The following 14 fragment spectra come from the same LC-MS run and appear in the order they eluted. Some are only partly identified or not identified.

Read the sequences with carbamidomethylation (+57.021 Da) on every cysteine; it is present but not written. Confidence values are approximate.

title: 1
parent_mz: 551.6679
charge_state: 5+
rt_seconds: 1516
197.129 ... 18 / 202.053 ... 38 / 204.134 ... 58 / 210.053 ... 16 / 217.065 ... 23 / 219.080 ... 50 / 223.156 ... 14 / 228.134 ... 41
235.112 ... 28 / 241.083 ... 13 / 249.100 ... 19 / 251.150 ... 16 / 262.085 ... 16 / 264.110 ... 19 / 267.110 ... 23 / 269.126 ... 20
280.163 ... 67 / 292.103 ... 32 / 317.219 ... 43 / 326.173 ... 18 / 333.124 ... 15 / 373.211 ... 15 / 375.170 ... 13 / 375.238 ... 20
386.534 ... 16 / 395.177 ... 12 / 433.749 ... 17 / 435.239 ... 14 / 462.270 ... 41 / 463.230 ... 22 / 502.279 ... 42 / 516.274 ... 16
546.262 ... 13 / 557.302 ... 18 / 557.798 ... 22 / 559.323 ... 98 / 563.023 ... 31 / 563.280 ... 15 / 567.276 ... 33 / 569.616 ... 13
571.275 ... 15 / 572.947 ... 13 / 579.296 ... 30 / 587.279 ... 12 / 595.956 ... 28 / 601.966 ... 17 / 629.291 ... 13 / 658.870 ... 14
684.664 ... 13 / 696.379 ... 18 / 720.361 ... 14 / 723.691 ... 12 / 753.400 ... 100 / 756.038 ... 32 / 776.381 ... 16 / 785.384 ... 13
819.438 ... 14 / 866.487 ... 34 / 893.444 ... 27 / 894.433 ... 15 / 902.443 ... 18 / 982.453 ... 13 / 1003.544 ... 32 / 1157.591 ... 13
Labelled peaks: no ion series assigned
Likeliest peptide: unidentified
Measured neutral mass: 2753.303 Da

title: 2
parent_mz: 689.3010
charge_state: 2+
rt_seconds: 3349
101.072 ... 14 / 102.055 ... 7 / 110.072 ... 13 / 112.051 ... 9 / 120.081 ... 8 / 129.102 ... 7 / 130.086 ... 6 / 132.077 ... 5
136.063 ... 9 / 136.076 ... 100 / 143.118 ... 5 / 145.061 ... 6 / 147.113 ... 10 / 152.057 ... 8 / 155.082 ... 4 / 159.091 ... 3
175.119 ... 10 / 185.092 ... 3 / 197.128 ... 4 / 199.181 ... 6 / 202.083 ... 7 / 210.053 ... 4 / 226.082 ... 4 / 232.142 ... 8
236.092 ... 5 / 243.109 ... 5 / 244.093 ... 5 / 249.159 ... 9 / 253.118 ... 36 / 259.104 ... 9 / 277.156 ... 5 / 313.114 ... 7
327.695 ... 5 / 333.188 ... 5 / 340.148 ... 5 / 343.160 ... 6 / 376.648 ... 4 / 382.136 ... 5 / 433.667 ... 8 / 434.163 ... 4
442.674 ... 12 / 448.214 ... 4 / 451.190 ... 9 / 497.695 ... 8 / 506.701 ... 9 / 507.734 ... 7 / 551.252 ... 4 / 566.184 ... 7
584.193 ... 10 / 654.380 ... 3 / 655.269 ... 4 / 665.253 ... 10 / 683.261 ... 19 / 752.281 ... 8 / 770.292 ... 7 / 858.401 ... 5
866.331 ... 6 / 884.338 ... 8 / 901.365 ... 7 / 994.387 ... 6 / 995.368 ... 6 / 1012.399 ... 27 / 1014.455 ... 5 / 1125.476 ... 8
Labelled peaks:
mz,ion
101.072,immonium Q
102.055,a1
110.072,immonium H
136.076,immonium Y
202.083,int(SN)
243.109,int(NQ)
249.159,int(LY-CO)
253.118,y2
277.156,int(LY)
376.648,b7-H2O++
382.136,b3
433.667,b8-H2O++
434.163,b8-NH3++
442.674,b8++
497.695,b9-H2O++
506.701,b9++
566.184,b5-H2O
584.193,b5
655.269,a6
665.253,b6-H2O
683.261,b6
752.281,b7-H2O
770.292,b7
866.331,b8-H2O
884.338,b8
994.387,b9-H2O
995.368,b9-NH3
1012.399,b9
1125.476,b10
Likeliest peptide: EDHSDVSNQLYA [very high]
Mass error: +2.2 ppm
Measured neutral mass: 1376.587 Da

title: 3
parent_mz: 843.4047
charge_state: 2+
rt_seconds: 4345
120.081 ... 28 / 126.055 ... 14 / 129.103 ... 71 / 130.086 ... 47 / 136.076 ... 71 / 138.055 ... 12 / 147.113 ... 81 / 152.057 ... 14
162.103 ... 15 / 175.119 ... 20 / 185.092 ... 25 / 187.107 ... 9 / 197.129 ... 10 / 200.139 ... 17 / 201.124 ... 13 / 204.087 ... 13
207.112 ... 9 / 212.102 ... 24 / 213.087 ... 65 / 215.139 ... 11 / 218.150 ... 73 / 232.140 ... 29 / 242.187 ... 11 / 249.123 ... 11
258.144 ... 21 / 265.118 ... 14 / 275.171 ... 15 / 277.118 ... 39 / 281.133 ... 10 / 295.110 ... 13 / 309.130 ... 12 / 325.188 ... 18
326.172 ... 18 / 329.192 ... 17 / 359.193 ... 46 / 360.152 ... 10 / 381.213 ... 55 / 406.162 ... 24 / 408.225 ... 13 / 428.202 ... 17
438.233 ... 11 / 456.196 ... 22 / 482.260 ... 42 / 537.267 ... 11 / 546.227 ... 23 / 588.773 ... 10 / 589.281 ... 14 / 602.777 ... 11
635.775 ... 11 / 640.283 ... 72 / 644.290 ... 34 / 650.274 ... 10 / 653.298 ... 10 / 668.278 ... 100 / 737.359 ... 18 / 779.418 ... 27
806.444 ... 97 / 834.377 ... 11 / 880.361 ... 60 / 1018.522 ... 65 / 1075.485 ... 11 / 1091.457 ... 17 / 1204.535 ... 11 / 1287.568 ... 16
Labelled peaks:
mz,ion
120.081,immonium F
129.103,y1-H2O
130.086,y1-NH3
136.076,immonium Y
147.113,y1
185.092,a2
197.129,int(LT-H2O)
200.139,y2-H2O
201.124,y2-NH3
212.102,int(PN)
213.087,b2
215.139,int(LT)
218.150,y2
265.118,int(TY)
309.130,int(GGGH)
325.188,int(PNL)
360.152,b3
381.213,y3
482.260,y4
537.267,int(PDPNL)
546.227,b11++
602.777,b12++
640.283,a7
644.290,b13-H2O++
650.274,b7-H2O
653.298,b13++
668.278,b7
737.359,y14++
806.444,y7
880.361,b9
1018.522,y9
1091.457,b11
1204.535,b12
1287.568,b13-H2O
Likeliest peptide: PDFGGGHPDPNLTYAK [very high]
Mass error: +6.1 ppm
Measured neutral mass: 1684.795 Da

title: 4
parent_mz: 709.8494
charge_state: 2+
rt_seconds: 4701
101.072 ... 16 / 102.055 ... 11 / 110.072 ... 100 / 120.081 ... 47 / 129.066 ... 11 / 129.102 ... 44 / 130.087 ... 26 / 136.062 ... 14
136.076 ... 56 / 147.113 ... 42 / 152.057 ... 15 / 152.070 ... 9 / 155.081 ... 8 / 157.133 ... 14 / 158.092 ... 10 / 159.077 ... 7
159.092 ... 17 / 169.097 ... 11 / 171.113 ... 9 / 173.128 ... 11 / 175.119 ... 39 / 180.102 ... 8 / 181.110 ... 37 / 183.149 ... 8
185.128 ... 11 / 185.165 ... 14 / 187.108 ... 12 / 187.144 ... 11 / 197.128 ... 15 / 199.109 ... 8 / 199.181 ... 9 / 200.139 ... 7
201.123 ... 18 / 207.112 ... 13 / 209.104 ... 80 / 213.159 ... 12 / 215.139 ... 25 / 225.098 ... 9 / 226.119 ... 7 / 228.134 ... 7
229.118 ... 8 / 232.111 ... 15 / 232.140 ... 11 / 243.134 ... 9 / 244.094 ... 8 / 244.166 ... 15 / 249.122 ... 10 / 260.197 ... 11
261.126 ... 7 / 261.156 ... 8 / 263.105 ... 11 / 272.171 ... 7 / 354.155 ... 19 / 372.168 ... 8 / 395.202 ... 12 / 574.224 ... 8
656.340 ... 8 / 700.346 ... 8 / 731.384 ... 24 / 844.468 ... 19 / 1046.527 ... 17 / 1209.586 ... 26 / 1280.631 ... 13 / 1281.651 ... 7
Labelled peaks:
mz,ion
101.072,int(AG-CO)
110.072,immonium H
120.081,immonium F
129.066,int(AG)
136.076,immonium Y
155.081,int(GP)
158.092,y1-NH3
159.077,int(SA)
175.119,y1
181.110,a2
201.123,int(DI-CO)
209.104,b2
226.119,int(AGP)
229.118,int(DI)
272.171,y2
354.155,b3-H2O
372.168,b3
574.224,b5
700.346,parent-H2O++
731.384,y7
844.468,y8
1046.527,y10
1209.586,y11
1280.631,y12
Likeliest peptide: HAYSDIPFSAGPR with an M+1 precursor [very high]
Measured neutral mass: 1417.684 Da (M+1 peak)

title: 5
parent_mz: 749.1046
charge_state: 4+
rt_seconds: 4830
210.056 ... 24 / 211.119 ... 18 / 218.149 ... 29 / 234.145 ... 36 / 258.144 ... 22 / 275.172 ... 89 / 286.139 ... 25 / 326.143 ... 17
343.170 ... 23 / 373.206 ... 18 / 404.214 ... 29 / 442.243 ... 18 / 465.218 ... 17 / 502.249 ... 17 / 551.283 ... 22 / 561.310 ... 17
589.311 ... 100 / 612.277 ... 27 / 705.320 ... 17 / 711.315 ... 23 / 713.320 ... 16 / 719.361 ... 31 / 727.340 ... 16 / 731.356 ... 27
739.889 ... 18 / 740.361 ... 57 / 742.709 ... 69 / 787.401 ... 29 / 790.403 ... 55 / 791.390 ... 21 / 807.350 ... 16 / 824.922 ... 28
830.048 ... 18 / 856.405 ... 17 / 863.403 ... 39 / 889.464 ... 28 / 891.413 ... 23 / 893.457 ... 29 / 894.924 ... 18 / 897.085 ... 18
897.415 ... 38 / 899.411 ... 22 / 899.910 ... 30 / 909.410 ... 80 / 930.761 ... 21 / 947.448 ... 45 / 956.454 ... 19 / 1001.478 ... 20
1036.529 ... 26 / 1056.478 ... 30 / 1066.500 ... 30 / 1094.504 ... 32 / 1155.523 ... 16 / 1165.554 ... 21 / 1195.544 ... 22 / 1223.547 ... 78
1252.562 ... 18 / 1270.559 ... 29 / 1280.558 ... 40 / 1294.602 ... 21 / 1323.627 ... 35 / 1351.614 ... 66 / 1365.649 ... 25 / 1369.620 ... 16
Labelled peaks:
mz,ion
258.144,y2-H2O
286.139,b3-H2O
561.310,y4
719.361,y6
790.403,y7
863.403,y26+++
889.464,y8
894.924,y17++
897.085,y27+++
897.415,y27+++ isotope
930.761,y28+++
1001.478,y20++
1036.529,y9
1165.554,y10
1294.602,y11
1365.649,y12
Likeliest peptide: TTTTTSSSSHGGVSAGHAAEEFVASAEREK with an M+1 precursor [high]
Measured neutral mass: 2992.389 Da (M+1 peak)

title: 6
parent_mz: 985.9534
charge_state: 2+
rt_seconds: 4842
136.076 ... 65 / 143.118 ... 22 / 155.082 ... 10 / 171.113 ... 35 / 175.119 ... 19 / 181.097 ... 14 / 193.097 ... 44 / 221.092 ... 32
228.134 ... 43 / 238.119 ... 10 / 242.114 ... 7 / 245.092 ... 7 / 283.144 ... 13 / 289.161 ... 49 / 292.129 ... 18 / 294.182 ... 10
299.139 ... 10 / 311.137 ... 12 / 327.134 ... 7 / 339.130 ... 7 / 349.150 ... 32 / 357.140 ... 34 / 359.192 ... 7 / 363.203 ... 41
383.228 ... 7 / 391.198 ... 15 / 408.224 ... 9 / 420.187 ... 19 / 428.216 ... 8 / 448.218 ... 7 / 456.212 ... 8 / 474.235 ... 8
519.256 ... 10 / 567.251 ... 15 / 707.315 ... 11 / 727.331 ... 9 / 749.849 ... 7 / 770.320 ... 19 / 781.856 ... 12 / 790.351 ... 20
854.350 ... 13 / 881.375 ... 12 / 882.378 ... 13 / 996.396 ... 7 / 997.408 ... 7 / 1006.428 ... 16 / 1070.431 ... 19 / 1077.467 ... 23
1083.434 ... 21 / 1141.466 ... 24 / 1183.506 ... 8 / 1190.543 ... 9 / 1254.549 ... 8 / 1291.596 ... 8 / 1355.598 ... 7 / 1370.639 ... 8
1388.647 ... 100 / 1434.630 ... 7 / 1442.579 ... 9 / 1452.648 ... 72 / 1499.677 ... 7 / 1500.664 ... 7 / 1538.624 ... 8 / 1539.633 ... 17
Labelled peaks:
mz,ion
136.076,immonium Y
143.118,a2
171.113,b2
175.119,y1
228.134,b3
349.150,int(GYQ)
363.203,a4
383.228,int(PTLA)
391.198,b4
448.218,int(VGYQ)
519.256,b5
707.315,y6
781.856,y14-H2O++
790.351,y7-CH4SO
854.350,y7
1006.428,y9-CH4SO
1070.431,y9
1077.467,y10-CH4SO
1141.466,y10
1190.543,y11-CH4SO
1254.549,y11
1291.596,y12-CH4SO
1355.598,y12
1388.647,y13-CH4SO
1434.630,y13-H2O
1452.648,y13
Likeliest peptide: AVGYQPTLATDM[Oxidation]GSMQER [high]
Mass error: +2.5 ppm
Measured neutral mass: 1969.892 Da

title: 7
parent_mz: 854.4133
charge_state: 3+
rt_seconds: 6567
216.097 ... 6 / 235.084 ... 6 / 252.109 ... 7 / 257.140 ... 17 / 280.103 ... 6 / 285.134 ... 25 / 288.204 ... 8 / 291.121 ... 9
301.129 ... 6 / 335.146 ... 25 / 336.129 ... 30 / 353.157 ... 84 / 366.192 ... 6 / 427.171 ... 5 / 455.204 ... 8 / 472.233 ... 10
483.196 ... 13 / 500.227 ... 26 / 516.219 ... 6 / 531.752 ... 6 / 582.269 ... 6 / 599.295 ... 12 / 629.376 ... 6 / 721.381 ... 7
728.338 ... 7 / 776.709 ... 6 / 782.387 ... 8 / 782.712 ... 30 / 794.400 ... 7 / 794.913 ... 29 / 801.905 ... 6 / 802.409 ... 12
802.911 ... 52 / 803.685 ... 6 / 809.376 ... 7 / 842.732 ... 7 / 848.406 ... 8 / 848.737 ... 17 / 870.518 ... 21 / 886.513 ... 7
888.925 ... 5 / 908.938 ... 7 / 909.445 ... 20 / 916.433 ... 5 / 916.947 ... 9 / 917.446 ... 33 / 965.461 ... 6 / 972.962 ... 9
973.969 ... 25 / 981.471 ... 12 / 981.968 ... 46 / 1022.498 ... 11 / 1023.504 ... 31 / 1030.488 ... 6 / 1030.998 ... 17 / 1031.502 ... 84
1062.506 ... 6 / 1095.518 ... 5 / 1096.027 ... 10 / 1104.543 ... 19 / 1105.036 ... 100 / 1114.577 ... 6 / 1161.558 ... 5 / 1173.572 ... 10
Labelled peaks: no ion series assigned
Likeliest peptide: not identified
Measured neutral mass: 2560.218 Da

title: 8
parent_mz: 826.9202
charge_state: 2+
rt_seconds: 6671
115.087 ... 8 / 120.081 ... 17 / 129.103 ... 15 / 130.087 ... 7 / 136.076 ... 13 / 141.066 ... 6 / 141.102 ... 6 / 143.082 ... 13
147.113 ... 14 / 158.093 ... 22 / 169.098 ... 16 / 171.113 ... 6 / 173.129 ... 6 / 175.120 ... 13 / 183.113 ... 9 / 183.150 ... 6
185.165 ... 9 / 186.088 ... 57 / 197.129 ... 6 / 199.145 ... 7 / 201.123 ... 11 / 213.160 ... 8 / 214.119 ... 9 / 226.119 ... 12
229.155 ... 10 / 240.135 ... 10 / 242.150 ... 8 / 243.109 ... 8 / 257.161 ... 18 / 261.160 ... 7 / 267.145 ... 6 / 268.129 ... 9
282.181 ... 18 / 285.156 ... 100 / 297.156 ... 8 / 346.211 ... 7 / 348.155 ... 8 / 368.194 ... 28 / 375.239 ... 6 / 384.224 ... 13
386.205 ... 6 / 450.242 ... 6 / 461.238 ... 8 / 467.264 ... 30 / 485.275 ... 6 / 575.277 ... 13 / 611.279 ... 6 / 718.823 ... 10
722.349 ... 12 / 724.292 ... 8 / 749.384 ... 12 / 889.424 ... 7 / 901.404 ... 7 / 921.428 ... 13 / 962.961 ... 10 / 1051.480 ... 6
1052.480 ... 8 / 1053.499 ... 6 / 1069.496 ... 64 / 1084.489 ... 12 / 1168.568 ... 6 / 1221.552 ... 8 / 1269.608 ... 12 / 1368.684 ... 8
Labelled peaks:
mz,ion
120.081,immonium F
129.103,y1-H2O
130.087,y1-NH3
136.076,immonium Y
147.113,y1
158.093,a2
171.113,int(AV)
173.129,int(VT-CO)
183.113,int(VT-H2O)
186.088,b2
199.145,int(VV)
201.123,int(VT)
257.161,a3
267.145,b3-H2O
268.129,b3-NH3
285.156,b3
346.211,y3
348.155,int(P[Oxidation]AY)
384.224,b4
461.238,y4
467.264,b5-H2O
485.275,b5
575.277,y5
722.349,y6
724.292,int(P[Oxidation]AYFND)
1051.480,y9-H2O
1052.480,y9-NH3
1069.496,y9
1168.568,y10
1269.608,y11
1368.684,y12
Likeliest peptide: NAVVTVP[Oxidation]AYFNDAQK [low]
Measured neutral mass: 1651.826 Da

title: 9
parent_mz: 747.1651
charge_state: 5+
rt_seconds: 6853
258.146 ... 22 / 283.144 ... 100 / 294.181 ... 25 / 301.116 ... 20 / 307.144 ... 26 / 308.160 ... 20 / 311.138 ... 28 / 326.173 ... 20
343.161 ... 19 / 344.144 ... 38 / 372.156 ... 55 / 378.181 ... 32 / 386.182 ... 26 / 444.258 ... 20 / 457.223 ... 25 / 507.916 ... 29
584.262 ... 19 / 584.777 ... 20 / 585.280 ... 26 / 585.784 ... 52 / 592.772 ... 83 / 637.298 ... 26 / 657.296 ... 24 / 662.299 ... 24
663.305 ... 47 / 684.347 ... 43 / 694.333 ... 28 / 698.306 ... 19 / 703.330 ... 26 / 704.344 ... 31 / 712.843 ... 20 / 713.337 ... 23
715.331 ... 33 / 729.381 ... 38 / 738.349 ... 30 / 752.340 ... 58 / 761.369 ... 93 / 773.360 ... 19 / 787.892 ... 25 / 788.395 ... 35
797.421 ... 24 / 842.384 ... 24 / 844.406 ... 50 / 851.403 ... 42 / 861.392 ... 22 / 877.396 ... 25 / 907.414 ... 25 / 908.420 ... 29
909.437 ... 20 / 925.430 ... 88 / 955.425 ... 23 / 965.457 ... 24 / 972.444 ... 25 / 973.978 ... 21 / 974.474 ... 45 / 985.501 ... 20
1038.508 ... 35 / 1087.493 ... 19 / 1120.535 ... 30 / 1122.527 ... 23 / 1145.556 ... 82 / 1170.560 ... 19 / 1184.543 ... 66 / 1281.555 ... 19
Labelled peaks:
mz,ion
307.144,y2
378.181,y3
386.182,b3
457.223,b4
507.916,y13+++
585.280,b5
663.305,y11++
684.347,b6
712.843,y12++
761.369,y13++
787.892,b14++
788.395,b14++ isotope
973.978,b18++
974.474,b18++ isotope
1145.556,b21-H2O++
Likeliest peptide: TFHAQVIIMNHPGQISN[Deamidated]GYTPVLDCHTAHIACK [low] or TFHAQVIIMN[Deamidated]HPGQISNGYTPVLDCHTAHIACK [very low] or TFHAQVIIMNHPGQ[Deamidated]ISNGYTPVLDCHTAHIACK [very low]
Positional isomers that this scan does not fully resolve.
Measured neutral mass: 3730.789 Da

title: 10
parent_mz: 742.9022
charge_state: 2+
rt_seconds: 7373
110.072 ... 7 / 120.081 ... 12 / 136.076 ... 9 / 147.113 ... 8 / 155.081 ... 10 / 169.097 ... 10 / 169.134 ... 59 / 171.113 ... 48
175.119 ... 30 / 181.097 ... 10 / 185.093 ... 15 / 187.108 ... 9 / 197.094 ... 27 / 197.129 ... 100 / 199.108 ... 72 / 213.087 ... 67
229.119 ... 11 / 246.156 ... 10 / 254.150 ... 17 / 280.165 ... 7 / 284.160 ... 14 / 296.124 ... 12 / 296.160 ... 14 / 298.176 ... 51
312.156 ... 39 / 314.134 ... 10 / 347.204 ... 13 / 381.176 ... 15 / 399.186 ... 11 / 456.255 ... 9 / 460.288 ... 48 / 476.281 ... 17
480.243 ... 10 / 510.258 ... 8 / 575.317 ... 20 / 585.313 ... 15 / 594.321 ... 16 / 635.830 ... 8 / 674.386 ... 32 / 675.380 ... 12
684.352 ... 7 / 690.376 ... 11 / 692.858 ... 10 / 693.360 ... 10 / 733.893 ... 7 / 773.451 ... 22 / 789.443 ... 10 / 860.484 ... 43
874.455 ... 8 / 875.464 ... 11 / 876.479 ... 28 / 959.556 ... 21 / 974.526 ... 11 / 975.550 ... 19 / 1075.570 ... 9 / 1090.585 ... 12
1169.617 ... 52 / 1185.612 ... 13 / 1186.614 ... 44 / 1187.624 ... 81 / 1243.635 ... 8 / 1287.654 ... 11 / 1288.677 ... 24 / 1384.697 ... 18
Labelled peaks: no ion series assigned
Likeliest peptide: no peptide assigned
Measured neutral mass: 1483.790 Da

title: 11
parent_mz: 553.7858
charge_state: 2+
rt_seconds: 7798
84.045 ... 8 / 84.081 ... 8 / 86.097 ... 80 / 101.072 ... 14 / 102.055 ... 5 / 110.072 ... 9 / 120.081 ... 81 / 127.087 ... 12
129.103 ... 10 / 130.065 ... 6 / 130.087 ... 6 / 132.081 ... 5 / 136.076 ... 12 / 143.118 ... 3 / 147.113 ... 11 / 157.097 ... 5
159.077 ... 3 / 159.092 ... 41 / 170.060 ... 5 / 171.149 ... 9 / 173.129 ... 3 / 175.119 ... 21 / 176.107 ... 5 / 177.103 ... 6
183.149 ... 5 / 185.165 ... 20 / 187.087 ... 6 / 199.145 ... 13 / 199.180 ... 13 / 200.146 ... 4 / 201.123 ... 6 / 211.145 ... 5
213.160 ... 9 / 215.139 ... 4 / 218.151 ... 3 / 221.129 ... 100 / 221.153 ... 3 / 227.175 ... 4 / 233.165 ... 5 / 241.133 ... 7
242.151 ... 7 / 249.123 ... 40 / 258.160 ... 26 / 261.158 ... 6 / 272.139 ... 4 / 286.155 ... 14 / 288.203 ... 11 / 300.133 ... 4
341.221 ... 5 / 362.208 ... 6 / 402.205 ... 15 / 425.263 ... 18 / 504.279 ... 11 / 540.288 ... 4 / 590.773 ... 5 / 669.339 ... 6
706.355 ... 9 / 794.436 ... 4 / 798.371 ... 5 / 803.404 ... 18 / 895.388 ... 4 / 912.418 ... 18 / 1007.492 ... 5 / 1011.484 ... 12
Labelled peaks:
mz,ion
84.045,immonium E-H2O
86.097,immonium L/I
102.055,immonium E
120.081,immonium F
129.103,a2
157.097,b2
159.092,immonium W
175.119,y1
286.155,b3-H2O
288.203,y2
402.205,y6++
504.279,y4
706.355,y5
803.404,y6
1007.492,y8
Likeliest peptide: VGFPW[Oxidation]SEIR [moderate]
Measured neutral mass: 1105.557 Da

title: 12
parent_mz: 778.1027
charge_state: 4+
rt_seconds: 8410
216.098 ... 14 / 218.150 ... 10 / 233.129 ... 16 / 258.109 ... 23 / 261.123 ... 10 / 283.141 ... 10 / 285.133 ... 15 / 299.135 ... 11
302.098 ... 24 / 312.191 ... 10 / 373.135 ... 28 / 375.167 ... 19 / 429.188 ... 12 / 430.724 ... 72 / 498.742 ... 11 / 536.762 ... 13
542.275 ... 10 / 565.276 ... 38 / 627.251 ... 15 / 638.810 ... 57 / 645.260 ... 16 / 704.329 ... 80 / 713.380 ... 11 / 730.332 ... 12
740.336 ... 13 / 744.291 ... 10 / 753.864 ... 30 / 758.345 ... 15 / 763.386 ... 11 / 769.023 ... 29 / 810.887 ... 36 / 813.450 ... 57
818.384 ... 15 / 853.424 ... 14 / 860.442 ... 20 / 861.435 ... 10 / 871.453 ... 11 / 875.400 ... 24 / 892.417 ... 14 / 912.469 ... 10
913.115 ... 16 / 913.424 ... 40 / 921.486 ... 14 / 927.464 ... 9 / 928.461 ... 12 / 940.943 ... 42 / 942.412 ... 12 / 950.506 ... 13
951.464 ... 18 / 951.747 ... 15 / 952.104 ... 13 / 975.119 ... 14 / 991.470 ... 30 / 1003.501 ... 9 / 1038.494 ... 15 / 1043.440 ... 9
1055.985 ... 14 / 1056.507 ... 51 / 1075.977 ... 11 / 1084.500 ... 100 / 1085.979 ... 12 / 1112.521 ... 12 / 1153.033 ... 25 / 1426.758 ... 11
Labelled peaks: no ion series assigned
Likeliest peptide: no confident match
Measured neutral mass: 3108.382 Da

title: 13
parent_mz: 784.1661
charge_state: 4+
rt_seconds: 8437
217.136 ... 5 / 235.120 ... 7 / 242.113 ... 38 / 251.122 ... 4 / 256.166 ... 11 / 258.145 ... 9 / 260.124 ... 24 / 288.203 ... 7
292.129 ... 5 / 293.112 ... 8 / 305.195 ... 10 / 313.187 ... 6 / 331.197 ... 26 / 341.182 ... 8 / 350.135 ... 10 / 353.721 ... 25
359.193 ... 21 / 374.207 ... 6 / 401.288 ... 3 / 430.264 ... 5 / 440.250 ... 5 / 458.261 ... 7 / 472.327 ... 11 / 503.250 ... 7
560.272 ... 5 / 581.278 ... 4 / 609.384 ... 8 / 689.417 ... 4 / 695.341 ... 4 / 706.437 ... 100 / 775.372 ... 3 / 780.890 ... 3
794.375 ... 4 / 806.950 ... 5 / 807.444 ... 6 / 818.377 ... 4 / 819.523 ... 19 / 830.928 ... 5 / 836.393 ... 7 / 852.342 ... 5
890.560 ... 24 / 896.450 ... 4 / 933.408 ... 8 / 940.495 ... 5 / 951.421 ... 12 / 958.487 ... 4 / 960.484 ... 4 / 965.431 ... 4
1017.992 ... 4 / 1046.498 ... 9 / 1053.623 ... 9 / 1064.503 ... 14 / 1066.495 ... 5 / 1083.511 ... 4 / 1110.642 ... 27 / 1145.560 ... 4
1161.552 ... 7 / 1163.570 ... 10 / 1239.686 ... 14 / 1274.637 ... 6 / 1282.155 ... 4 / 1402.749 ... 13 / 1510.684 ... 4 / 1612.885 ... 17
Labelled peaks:
mz,ion
235.120,int(PH)
242.113,b3-H2O
256.166,int(GVV)
258.145,int(TGV)
260.124,b3
288.203,y2
292.129,int(GYA)
293.112,int(YE)
305.195,y5++
331.197,a4
341.182,b4-H2O
350.135,int(YEG)
353.721,y6++
359.193,b4
374.207,int(PIY)
401.288,y3
430.264,a5
440.250,b5-H2O
458.261,b5
472.327,y4
503.250,int(PIYE)
560.272,int(PIYEG)
609.384,y5
706.437,y6
806.950,y14++
819.523,y7
890.560,y8
1053.623,y9
1110.642,y10
1239.686,y11
1282.155,y24++
1402.749,y12
1612.885,y14
Likeliest peptide: TTGVVLDSGD[Dehydrated]GVTHTVPIYEGYALPHAILR [very low] or TTGVVLD[Dehydrated]SGDGVTHTVPIYEGYALPHAILR [very low] or TTGVVLDS[Dehydrated]GDGVTHTVPIYEGYALPHAILR [very low]
Positional isomers that this scan does not fully resolve.
Measured neutral mass: 3132.635 Da

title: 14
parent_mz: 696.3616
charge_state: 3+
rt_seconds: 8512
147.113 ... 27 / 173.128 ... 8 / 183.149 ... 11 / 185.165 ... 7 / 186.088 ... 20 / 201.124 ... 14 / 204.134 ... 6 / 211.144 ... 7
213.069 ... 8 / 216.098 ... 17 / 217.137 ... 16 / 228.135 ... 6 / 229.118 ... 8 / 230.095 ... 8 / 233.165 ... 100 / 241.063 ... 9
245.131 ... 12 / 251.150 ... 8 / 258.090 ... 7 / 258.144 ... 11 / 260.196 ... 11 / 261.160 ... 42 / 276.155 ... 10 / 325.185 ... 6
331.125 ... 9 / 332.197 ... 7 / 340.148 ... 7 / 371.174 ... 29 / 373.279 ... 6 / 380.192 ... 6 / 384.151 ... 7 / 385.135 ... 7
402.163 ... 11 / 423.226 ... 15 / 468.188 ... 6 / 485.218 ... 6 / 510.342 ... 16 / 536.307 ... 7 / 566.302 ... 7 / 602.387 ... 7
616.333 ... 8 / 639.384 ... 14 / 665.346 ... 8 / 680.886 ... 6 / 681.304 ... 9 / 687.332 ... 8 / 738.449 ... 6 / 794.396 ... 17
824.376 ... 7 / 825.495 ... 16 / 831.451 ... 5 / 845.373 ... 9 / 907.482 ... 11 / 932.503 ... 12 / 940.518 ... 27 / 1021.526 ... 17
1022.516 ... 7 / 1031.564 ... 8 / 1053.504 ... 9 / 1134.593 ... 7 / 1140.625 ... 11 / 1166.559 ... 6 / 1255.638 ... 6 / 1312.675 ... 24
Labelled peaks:
mz,ion
147.113,y1
233.165,a2
260.196,y2
261.160,b2
331.125,int(NTD)
332.197,b3
373.279,y3
380.192,int(EHL)
402.163,int(ANTD)
510.342,y4
639.384,y5
738.449,y6
825.495,y7
940.518,y8
1140.625,y10
1255.638,y11
1312.675,y12
Likeliest peptide: FLANTDLGDSLDSVEHLIK [very high]
Mass error: +2.3 ppm
Measured neutral mass: 2086.063 Da

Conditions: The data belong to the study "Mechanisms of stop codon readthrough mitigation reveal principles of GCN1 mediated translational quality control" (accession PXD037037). Species listed for the study: Caenorhabditis elegans and Homo sapiens. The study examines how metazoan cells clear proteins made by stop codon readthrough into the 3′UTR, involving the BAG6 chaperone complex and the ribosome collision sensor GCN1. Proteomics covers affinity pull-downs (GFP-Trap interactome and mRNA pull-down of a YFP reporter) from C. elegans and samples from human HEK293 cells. Protein digestion was performed with trypsin. Instrument = Q Exactive HF; fragmentation = HCD.